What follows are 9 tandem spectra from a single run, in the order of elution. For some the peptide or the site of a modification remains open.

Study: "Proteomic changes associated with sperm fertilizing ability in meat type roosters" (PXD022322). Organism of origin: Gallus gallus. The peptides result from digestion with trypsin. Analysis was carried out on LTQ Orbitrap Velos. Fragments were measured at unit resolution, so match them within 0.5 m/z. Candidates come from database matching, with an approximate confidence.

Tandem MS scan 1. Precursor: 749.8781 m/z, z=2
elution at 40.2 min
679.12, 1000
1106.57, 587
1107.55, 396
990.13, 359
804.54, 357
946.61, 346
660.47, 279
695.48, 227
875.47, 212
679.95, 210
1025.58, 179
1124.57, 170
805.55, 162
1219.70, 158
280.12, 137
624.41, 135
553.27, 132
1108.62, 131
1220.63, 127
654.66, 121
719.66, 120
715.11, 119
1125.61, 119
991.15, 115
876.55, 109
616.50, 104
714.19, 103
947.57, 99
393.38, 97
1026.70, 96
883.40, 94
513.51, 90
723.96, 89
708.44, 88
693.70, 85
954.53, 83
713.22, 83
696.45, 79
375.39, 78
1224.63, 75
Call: AAHLC(+57.02)AAGMAAVVEK
Estimated confidence: firm, 99%
Theoretical neutral mass: 1497.7432 Da
Error: -1.0 ppm
Bond coverage: 10 of 14
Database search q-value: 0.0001
Order taken from the database: G8-M9, V13-K15
Assigned peaks: 280.12 = b3 | 393.38 = b4 | 513.51 = b11++ | 553.27 = b5 | 616.50 = y6 | 624.41 = b6 | 679.12 = y13++ | 695.48 = b7 | 696.45 = b7 isotope | 804.54 = y8 | 805.55 = y8 isotope | 875.47 = y9 | 876.55 = y9 isotope | 883.40 = b9 | 946.61 = y10 | 947.57 = y10 isotope | 954.53 = b10 | 1025.58 = b11 | 1026.70 = b11 isotope | 1106.57 = y11 | 1107.55 = y11 isotope | 1124.57 = b12 | 1125.61 = b12 isotope | 1219.70 = y12 | 1220.63 = y12 isotope

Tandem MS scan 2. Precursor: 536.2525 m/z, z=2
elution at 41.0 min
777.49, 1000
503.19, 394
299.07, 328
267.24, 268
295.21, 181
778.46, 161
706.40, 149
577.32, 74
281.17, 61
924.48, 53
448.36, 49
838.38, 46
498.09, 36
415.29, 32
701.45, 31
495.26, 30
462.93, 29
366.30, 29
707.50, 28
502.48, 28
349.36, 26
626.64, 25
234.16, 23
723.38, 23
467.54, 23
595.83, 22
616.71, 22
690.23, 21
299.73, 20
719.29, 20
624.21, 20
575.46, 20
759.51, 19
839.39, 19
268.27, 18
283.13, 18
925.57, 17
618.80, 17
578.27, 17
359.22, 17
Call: FFAEEVDSK
Estimated confidence: firm, 99%
Theoretical neutral mass: 1070.4920 Da
Error: -1.5 ppm
Bond coverage: 7 of 8
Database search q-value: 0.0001
Order taken from the database: S8-K9
Assigned peaks: 234.16 = y2 | 267.24 = a2 | 295.21 = b2 | 349.36 = y3 | 366.30 = b3 | 448.36 = y4 | 462.93 = y8++ | 495.26 = b4 | 577.32 = y5 | 578.27 = y5 isotope | 706.40 = y6 | 707.50 = y6 isotope | 723.38 = b6 | 777.49 = y7 | 778.46 = y7 isotope | 838.38 = b7 | 839.39 = b7 isotope | 924.48 = y8

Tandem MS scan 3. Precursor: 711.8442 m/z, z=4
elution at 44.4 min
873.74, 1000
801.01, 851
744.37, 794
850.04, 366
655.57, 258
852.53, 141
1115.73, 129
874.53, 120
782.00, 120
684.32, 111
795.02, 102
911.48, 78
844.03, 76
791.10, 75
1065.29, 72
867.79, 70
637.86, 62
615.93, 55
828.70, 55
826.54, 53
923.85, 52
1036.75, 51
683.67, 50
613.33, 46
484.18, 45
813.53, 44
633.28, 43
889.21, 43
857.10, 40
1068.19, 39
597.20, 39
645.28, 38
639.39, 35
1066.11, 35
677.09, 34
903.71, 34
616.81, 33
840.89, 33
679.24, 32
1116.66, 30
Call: LLAM(+15.99)GITGPEGHALSHSEDVEAEATHR
Estimated confidence: firm, 99%
Theoretical neutral mass: 2843.3508 Da
Error: -1.1 ppm
Bond coverage: 10 of 26
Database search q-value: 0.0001
Order taken from the database: G5-I6, T7-G8, P9-H12, L14-V20, E23-R27
Assigned peaks: 613.33 = y5 | 684.32 = y6 | 744.37 = y21+++ | 791.10 = y14++ | 795.02 = y23-H2O+++ or y23-NH3+++ | 801.01 = y23+++ | 813.53 = y7 | 826.54 = y15++ | 850.04 = y24+++ | 852.53 = b9-H2O | 873.74 = y25+++ | 1036.75 = y19++ | 1115.73 = y21++

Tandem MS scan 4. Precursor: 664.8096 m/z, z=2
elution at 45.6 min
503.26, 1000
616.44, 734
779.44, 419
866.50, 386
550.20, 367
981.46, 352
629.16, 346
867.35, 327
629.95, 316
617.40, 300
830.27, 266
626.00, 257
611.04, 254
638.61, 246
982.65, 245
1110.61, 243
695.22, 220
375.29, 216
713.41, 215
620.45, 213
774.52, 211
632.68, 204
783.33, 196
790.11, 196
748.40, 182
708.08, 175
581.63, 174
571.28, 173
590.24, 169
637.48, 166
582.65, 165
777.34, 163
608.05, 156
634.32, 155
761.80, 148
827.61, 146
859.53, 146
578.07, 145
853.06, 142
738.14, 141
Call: AFEDSYIQAER
Estimated confidence: firm, 99%
Theoretical neutral mass: 1327.6044 Da
Error: +0.2 ppm
Bond coverage: 8 of 10
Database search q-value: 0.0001
Order taken from the database: A9-R11
Assigned peaks: 375.29 = y3 | 503.26 = y4 | 550.20 = b5 | 616.44 = y5 | 617.40 = y5 isotope | 629.16 = y10++ | 695.22 = b6-H2O | 713.41 = b6 | 779.44 = y6 | 866.50 = y7 | 981.46 = y8 | 982.65 = y8 isotope | 1110.61 = y9

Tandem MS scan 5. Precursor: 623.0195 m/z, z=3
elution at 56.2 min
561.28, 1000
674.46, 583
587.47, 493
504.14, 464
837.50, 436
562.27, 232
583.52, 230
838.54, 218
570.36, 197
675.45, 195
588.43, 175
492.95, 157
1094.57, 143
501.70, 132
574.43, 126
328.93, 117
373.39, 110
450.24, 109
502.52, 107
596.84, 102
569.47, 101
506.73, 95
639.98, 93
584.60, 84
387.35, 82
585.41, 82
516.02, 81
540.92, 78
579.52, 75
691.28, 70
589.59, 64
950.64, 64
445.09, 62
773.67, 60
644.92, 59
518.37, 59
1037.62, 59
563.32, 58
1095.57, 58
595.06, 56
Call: RFEKLVGSLYLGETVR
Estimated confidence: firm, 99%
Theoretical neutral mass: 1866.0363 Da
Error: +0.2 ppm
Bond coverage: 5 of 15
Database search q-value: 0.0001
Order taken from the database: R1-V6, Y10-G12, E13-R16
Assigned peaks: 387.35 = b6++ | 450.24 = b8-H2O++ | 504.14 = y4 | 506.73 = b9-H2O++ | 516.02 = b9++ | 561.28 = y5 or b4 | 674.46 = y6 or b5 | 837.50 = y7 | 838.54 = y7 isotope | 950.64 = y8 | 1037.62 = y9 | 1094.57 = y10 | 1095.57 = y10 isotope

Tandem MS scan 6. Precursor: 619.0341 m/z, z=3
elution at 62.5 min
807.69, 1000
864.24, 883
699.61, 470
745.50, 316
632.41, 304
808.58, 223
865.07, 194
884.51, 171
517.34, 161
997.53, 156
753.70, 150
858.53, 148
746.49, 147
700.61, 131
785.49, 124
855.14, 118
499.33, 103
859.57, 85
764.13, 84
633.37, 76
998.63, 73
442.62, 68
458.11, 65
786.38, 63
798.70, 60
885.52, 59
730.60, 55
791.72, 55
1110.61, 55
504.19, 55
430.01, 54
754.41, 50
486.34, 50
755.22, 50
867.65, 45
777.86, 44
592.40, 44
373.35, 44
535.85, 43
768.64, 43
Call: KLSEPTEVLILDITRK
Estimated confidence: firm, 99%
Theoretical neutral mass: 1854.0826 Da
Error: -1.2 ppm
Bond coverage: 10 of 15
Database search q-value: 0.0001
Order taken from the database: P5-E7, I13-K16
Assigned peaks: 373.35 = y6++ | 430.01 = y7++ | 486.34 = y8++ | 499.33 = b9++ or y4-H2O | 517.34 = y4 | 535.85 = y9++ | 632.41 = y5 | 633.37 = y5 isotope | 699.61 = y12++ | 745.50 = y6 | 746.49 = y6 isotope | 764.13 = y13++ | 785.49 = b7 | 786.38 = b7 isotope | 807.69 = y14++ | 855.14 = b15++ or y15-H2O++ | 858.53 = y7 | 859.57 = y7 isotope | 864.24 = y15++ | 884.51 = b8 | 885.52 = b8 isotope | 997.53 = b9 | 998.63 = b9 isotope | 1110.61 = b10

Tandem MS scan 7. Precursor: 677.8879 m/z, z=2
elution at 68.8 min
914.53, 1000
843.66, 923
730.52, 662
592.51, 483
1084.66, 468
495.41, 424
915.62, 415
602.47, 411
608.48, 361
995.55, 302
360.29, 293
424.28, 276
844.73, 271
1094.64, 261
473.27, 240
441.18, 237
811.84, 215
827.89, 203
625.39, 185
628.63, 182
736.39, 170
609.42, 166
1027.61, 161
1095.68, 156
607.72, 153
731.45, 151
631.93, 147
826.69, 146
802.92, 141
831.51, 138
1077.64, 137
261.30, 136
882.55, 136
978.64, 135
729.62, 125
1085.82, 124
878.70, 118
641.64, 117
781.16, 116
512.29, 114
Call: GNVGLALQELVNK
Estimated confidence: firm, 99%
Theoretical neutral mass: 1353.7616 Da
Error: -0.3 ppm
Bond coverage: 10 of 12
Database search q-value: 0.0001
Order taken from the database: G1-N2, N12-K13
Assigned peaks: 261.30 = y2 | 360.29 = y3 | 424.28 = b5-NH3 | 441.18 = b5 | 473.27 = y4 | 512.29 = b6 | 592.51 = y11++ | 602.47 = y5 | 625.39 = b7 | 730.52 = y6 | 731.45 = y6 isotope | 736.39 = b8-NH3 | 843.66 = y7 | 844.73 = y7 isotope | 882.55 = b9 | 914.53 = y8 | 915.62 = y8 isotope | 978.64 = b10-NH3 | 995.55 = b10 | 1027.61 = y9 | 1077.64 = b11-NH3 | 1084.66 = y10 | 1085.82 = y10 isotope | 1094.64 = b11 | 1095.68 = b11 isotope

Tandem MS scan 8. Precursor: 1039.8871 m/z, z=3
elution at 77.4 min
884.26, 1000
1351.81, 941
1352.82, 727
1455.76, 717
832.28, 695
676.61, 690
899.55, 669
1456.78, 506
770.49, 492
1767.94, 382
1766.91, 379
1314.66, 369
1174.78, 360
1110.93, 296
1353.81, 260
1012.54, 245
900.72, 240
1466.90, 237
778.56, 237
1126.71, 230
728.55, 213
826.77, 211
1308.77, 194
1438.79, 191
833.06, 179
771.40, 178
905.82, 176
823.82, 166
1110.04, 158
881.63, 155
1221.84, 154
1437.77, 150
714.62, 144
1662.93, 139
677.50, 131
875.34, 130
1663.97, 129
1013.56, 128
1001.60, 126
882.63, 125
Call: IAVEHLDKISDSFPVDPQNIEPLIQTAK
Estimated confidence: good, 90%
Theoretical neutral mass: 3116.6394 Da
Error: +0.0 ppm
Bond coverage: 9 of 27
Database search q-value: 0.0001
Order taken from the database: I1-D7, K8-S12, P14-V15, P17-Q18, P22-K28
Assigned peaks: 676.61 = y12++ | 728.55 = b13++ | 770.49 = y7 | 771.40 = y7 isotope | 778.56 = b7 | 826.77 = b15++ | 832.28 = y15++ | 881.63 = y8-H2O | 884.26 = b16++ | 899.55 = y8 | 900.72 = y8 isotope | 905.82 = y16++ | 1001.60 = b9-H2O | 1012.54 = y9 | 1013.56 = y9 isotope | 1110.04 = b20++ | 1126.71 = y10 | 1174.78 = b21++ | 1308.77 = b12 | 1351.81 = y12 | 1352.82 = y12 isotope | 1437.77 = b13-H2O | 1438.79 = b13-NH3 | 1455.76 = b13 | 1456.78 = b13 isotope | 1466.90 = y13 | 1662.93 = y15 | 1663.97 = y15 isotope | 1766.91 = b16 | 1767.94 = b16 isotope

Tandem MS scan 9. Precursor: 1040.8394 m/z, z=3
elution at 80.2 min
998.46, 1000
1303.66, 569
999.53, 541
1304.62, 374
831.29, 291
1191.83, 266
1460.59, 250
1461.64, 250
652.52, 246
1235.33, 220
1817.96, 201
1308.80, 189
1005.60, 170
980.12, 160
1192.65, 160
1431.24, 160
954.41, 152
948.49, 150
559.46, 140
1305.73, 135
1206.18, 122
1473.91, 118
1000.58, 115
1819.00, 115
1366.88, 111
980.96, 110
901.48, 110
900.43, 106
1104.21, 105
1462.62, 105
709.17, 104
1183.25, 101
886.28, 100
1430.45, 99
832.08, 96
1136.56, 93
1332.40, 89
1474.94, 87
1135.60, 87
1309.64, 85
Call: GPLNSESSNQSLC(+57.02)SVGSLSDKELETPEKK
Estimated confidence: tentative, 60%
Assigned peaks: 652.52 = y11++ | 709.17 = y12++ | 886.28 = b9 | 900.43 = b18-H2O++ | 954.41 = y17++ | 1303.66 = y11 | 1304.62 = y11 isotope | 1817.96 = b18 | 1819.00 = b18 isotope